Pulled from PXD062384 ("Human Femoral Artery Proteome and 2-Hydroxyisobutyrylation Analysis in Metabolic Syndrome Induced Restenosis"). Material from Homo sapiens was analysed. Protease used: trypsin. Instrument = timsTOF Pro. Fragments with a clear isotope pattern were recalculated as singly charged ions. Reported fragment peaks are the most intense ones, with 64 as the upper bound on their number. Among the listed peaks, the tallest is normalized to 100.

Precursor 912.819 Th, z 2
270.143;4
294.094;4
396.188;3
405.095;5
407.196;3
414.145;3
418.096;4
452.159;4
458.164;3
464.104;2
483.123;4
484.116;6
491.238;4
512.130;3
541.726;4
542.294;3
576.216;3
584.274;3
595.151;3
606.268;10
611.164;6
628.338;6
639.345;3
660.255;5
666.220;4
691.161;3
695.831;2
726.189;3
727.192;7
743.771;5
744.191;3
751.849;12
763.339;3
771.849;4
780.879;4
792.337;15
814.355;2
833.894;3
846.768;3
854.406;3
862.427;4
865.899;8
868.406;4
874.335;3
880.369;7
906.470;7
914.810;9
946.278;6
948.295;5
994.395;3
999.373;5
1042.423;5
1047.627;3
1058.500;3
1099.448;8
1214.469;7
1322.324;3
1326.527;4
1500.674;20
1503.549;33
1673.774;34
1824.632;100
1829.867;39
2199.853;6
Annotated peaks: 491.238: y(4); 606.268: y(5) +D; 792.337: y(7) +GE; 1042.423: y(9) +YS; 1099.448: y(10) +G; 1214.469: y(11) +D; 1503.549: y(13) +C[Carbamidomethyl]E; 611.164: b(4); 726.189: b(5) +D; 946.278: b(7) +GY; 743.771: y(13)-NH3²⁺; 464.104: b(3)-H2O; 294.094: a(2); 1824.632: precursor
Ranking:
- C[Cysteinyl]VC[Carbamidomethyl]EDGYSGEDC[Carbamidomethyl]GVR (very likely, 85%)
Modifications: cysteinylation on C1, carbamidomethylation on C3 and carbamidomethylation on C12; Theoretical neutral mass: 1823.6219 Da; Intensity explained: 42%; Bond coverage: 8 of 14; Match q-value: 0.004; Order taken from the database: C1-V2, C3-E4, G9-E10, C12-R15